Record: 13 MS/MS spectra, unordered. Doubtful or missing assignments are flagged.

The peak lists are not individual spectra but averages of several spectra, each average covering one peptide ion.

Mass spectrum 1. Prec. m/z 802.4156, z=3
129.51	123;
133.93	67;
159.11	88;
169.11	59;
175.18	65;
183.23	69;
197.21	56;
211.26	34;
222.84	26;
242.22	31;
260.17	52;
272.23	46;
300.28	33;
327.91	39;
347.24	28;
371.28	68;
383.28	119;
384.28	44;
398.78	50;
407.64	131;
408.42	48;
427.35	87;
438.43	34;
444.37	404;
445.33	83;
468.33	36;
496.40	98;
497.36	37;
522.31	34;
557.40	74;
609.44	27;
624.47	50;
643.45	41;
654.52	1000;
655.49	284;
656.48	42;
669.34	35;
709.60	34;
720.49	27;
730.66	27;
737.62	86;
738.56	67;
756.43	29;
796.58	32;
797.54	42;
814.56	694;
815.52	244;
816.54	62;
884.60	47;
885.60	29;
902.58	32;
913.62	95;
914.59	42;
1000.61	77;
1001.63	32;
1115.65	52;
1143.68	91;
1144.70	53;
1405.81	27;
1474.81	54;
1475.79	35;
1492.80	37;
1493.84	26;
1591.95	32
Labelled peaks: Imm-W (159.11), y1 (175.18), y4^2 (222.84), b2 (242.22), y6^2 (327.91), y3 (347.24), y7^2 (407.64), y4-17 (427.35), b4 (438.43), y4 (444.37), y4 M+1 (445.33), y5 (557.40), b5 (624.47), y6 (654.52), y6 M+1 (655.49), b6-17 (720.49), b6 (737.62), y7-17 (797.54), y7 (814.56), y7 M+1 (815.52), b7 (884.60), b7 M+1 (885.60), y8 (913.62), y8 M+1 (914.59), y9 (1000.61), y9 M+1 (1001.63), y10 (1115.65), b10 (1143.68), b10 M+1 (1144.70), b12 (1405.81), b13-18 (1474.81), b13 (1492.80), b13 M+1 (1493.84), b14 (1591.95)
Candidate sequences:
1. KLPVWIFSGDFDSVC(cam)PLPATR (0.99)

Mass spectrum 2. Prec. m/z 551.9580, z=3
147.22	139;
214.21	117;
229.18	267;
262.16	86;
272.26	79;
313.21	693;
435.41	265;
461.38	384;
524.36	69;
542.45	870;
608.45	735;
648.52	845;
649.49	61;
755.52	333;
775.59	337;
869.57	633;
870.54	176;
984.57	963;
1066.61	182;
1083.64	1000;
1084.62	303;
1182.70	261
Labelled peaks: y1 (147.22), y7^2 (435.41), y4 (461.38), y9^2 (542.45), y5 (608.45), y11^2 (648.52), y6 (755.52), y7 (869.57), y7 M+1 (870.54), y8 (984.57), y9-17 (1066.61), y9 (1083.64), y9 M+1 (1084.62), y10 (1182.70)
Candidate sequences:
1. GDSVIVVDNFFTGRK (0.99)

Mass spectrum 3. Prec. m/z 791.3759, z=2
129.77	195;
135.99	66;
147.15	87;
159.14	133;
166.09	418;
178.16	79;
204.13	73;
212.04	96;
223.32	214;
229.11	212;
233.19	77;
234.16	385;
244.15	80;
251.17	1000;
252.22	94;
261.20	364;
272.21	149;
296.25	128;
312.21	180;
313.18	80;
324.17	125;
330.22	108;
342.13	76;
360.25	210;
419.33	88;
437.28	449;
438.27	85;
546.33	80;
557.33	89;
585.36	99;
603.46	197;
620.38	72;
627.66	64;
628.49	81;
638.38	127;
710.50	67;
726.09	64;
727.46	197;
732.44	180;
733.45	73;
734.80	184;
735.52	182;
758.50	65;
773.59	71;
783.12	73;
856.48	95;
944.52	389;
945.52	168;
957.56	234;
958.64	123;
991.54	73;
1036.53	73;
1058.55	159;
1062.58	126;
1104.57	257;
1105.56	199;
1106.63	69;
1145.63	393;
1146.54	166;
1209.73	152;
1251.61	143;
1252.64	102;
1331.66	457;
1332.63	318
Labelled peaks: y1 (147.15), Imm-W (159.14), y2 (204.13), a2 (223.32), b2-18 (233.19), y3-17 (244.15), b2 (251.17), y3 (261.20), y4-18 (342.13), y4 (360.25), b3-18 (419.33), b3 (437.28), b3 M+1 (438.27), y5 (546.33), y6-18 (585.36), y6 (603.46), b5-18 (620.38), b5 (638.38), y13-18^2 (726.09), y7 (732.44), y7 M+1 (733.45), y13^2 (734.80), b6 (735.52), y9 (944.52), y9 M+1 (945.52), b9 (1036.53), y10 (1058.55), y11 (1145.63), y11 M+1 (1146.54), y12 (1331.66), y12 M+1 (1332.63)
Candidate sequences:
1. IHWSNPDEGWVGGK (0.99)

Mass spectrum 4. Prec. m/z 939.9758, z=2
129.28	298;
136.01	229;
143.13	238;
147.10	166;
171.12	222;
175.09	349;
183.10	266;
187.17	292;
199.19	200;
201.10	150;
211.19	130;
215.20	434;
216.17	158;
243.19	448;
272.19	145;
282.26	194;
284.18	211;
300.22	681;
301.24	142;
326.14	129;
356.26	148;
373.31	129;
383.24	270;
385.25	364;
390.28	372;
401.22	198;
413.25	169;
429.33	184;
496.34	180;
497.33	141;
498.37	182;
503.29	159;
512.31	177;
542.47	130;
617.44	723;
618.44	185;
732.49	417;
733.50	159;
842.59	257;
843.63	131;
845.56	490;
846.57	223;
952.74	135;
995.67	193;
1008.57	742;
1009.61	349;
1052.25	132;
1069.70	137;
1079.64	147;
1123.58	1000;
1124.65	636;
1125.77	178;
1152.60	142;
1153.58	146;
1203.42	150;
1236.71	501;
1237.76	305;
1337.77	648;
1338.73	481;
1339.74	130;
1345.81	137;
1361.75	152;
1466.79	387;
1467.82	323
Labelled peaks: Imm-Y (136.01), y1 (175.09), a2 (215.20), b2 (243.19), a3 (272.19), b3-18 (282.26), b3 (300.22), y3-17 (373.31), y3 (390.28), b4 (413.25), y4 (503.29), b5 (542.47), y5 (617.44), y5 M+1 (618.44), y6 (732.49), y6 M+1 (733.50), y7 (845.56), y7 M+1 (846.57), y8 (1008.57), y8 M+1 (1009.61), y9 (1123.58), y9 M+1 (1124.65), y10 (1236.71), y10 M+1 (1237.76), y11 (1337.77), y11 M+1 (1338.73), y12 (1466.79), y12 M+1 (1467.82)
Candidate sequences:
1. IEGLETLDYLDNLSQR (0.99)

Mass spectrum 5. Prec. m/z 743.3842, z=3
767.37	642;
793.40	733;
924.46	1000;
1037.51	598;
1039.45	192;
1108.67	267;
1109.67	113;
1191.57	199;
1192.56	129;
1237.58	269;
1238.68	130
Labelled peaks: y6 (793.40), y7 (924.46), y8 (1037.51), y9 (1108.67), y9 M+1 (1109.67), b11 (1191.57), b11 M+1 (1192.56), y10 (1237.58), y10 M+1 (1238.68)
Candidate sequences:
1. HVVTTDLPQEALMIQEFTR (0.90)

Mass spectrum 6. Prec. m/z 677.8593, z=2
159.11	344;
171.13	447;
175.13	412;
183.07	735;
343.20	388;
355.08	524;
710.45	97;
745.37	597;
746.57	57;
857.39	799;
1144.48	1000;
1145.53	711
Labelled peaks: Imm-W (159.11), y1 (175.13), a2 (183.07), y3 (343.20), y8 (857.39), y11 (1144.48), y11 M+1 (1145.53)
Candidate sequences:
1. IPTGELWAGSPAR (0.90)

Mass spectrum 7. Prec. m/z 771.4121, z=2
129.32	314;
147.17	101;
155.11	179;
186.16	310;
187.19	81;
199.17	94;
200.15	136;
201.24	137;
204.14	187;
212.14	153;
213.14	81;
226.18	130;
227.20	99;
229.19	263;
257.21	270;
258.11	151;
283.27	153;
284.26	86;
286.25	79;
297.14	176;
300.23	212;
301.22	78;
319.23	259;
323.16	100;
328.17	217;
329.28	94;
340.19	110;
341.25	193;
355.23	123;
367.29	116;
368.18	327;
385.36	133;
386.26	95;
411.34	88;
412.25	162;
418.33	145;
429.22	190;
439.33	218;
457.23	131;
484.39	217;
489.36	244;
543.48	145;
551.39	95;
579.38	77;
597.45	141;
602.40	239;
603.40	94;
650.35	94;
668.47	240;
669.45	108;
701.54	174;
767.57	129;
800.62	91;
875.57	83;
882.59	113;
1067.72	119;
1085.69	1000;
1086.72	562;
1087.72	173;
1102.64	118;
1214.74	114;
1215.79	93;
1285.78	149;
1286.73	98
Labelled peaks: b2 or y1-18 (129.32), y1 (147.17), b3 (186.16), y2 (204.14), a4 (229.19), b4 (257.21), a5 (300.23), y3 (319.23), b5 (328.17), y4 (418.33), a6 (429.22), b6-18 (439.33), b6 (457.23), y5 (489.36), y11^2 (543.48), y6 (602.40), y6 M+1 (603.40), y7 (701.54), y8 (800.62), y11-18 (1067.72), y11 (1085.69), y11 M+1 (1086.72), y12 (1214.74), y12 M+1 (1215.79), y13 (1285.78), y13 M+1 (1286.73)
Candidate sequences:
1. GAGAAEPSTVVLAVN(deam)GK (0.99)

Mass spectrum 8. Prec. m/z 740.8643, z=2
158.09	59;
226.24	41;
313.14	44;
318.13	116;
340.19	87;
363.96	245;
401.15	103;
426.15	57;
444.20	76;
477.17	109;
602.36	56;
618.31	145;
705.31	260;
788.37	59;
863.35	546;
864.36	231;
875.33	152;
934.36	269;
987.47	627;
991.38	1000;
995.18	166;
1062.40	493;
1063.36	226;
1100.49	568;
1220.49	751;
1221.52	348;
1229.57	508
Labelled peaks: y1-17 (158.09), b3 (318.13), b4-18 (401.15), b7 or y5 (618.31), y6 (705.31), y8 (863.35), y8 M+1 (864.36), y9 (934.36), y10 (991.38), y11 (1062.40), y11 M+1 (1063.36), y13 (1220.49), y13 M+1 (1221.52)
Candidate sequences:
1. FIGTAGAASSTMNPR (0.99)

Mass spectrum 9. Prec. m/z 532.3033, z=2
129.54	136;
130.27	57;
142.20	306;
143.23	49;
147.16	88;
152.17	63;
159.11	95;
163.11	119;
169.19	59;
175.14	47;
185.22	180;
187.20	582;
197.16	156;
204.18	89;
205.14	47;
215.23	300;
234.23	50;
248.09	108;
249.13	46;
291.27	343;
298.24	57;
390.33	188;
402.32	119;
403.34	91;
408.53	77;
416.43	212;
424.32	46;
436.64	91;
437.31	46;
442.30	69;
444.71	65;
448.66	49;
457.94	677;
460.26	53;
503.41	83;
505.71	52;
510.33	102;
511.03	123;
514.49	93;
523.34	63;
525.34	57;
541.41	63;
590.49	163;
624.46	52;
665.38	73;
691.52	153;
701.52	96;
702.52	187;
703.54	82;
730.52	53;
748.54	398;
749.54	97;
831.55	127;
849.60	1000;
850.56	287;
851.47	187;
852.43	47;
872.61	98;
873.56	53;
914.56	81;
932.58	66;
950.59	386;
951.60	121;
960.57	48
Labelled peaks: y1-17 (130.27), y1 (147.16), a2 (187.20), b2-18 (197.16), y2 (204.18), b2 (215.23), y3 (291.27), b3-18 (298.24), y4 (390.33), y9-18^2 (416.43), y5 (503.41), y6 (590.49), y7 (691.52), y8-18 (730.52), y8 (748.54), y8 M+1 (749.54), y9-18 (831.55), y9 (849.60), y9 M+1 (850.56), y10-18 (932.58), y10 (950.59), y10 M+1 (951.60)
Candidate sequences:
1. ITTGTSLVSGK (0.99)

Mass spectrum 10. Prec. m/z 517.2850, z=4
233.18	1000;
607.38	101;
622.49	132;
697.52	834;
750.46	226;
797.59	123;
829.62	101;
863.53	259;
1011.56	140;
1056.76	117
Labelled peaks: a2 (233.18), y6 (697.52), b8-18 (863.53), y9 (1056.76)
Candidate sequences:
1. FINAALNHELFVTIAQHK (0.60)

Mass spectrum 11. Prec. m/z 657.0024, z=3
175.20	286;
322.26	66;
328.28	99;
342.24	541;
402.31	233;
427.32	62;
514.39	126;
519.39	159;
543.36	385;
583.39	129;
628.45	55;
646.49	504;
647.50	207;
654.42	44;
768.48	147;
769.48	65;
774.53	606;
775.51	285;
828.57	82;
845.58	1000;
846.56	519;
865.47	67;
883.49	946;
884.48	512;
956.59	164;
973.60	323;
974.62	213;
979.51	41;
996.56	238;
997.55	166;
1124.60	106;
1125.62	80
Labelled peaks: y1 (175.20), y2 (322.26), y3-17 (402.31), a4 (514.39), y9^2 (543.36), y5-18 (628.45), y5 (646.49), y5 M+1 (647.50), b6 (768.48), b6 M+1 (769.48), y6 (774.53), y6 M+1 (775.51), y7-17 (828.57), y7 (845.58), y7 M+1 (846.56), b7-18 (865.47), b7 (883.49), b7 M+1 (884.48), y8-17 (956.59), y8 (973.60), y8 M+1 (974.62), b8-17 (979.51), b8 (996.56), b8 M+1 (997.55), b9 (1124.60), b9 M+1 (1125.62)
Candidate sequences:
1. HQYLPEDLQAQQVPFR (0.99)

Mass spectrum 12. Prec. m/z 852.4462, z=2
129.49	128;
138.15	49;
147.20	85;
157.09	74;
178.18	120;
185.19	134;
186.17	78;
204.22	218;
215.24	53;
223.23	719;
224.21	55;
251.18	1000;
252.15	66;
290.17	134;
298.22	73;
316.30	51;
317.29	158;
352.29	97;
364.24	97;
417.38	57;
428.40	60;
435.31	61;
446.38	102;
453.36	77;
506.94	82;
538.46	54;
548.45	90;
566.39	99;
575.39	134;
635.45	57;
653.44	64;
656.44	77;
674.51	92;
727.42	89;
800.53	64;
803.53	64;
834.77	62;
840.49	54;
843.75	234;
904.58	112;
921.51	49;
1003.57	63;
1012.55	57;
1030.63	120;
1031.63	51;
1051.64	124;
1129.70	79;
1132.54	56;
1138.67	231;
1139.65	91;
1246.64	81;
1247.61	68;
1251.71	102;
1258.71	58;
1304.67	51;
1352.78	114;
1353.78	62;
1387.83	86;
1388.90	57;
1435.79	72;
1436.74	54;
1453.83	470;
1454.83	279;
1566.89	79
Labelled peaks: y1 (147.20), y2 (204.22), a2 (223.23), b2 (251.18), y3 (317.29), b3 (352.29), y4-18 (428.40), b4-18 (435.31), y4 (446.38), b4 (453.36), a5 (538.46), b5-18 (548.45), b5 (566.39), y5 (575.39), b6-18 (635.45), b6 (653.44), y6-18 (656.44), y6 (674.51), y13^2 (727.42), b7 (800.53), y7 (803.53), precursor-18^2 (843.75), y8 (904.58), b9-18 (1012.55), b9 (1030.63), b9 M+1 (1031.63), y9 (1051.64), b10 (1129.70), y10 (1138.67), y10 M+1 (1139.65), y11 (1251.71), b11 (1258.71), y12 (1352.78), y12 M+1 (1353.78), b12 (1387.83), b12 M+1 (1388.90), y13-18 (1435.79), y13 (1453.83), y13 M+1 (1454.83), y14 (1566.89)
Candidate sequences:
1. HLTTLSFTEVEELGK (0.99)

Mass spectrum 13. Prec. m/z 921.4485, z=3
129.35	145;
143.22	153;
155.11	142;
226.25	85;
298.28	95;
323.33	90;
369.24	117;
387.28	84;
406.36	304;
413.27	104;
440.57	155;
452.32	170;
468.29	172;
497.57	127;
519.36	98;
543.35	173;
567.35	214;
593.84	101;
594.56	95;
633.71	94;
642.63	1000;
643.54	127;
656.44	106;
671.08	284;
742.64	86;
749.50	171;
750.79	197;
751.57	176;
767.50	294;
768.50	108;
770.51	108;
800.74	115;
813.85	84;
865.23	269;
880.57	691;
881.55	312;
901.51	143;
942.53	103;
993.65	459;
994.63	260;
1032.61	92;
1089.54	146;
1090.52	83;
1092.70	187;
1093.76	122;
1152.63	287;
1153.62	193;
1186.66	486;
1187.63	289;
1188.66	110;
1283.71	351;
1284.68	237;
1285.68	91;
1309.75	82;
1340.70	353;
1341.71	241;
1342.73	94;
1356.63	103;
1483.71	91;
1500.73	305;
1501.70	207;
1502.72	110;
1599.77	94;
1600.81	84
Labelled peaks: a2 (143.22), y4 (406.36), y5 (519.36), y11^2 (593.84), y12^2 (642.63), y6 (656.44), y13^2 (671.08), y14^2 (750.79), y7 (770.51), y15^2 (800.74), y8 (901.51), y9 (1032.61), y10 (1089.54), y10 M+1 (1090.52), y11 (1186.66), y11 M+1 (1187.63), y12 (1283.71), y12 M+1 (1284.68), y13 (1340.70), y13 M+1 (1341.71), y14-17 (1483.71), y14 (1500.73), y14 M+1 (1501.70), y15 (1599.77), y15 M+1 (1600.81)
Candidate sequences:
1. GLPGPAEDSLILVC(cam)GPPGMMNHISGDK (0.90)

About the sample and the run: Sample species: Zea mays. Method used for fragmentation: HCD. Fragments were measured at unit resolution, so match them within 0.5 m/z.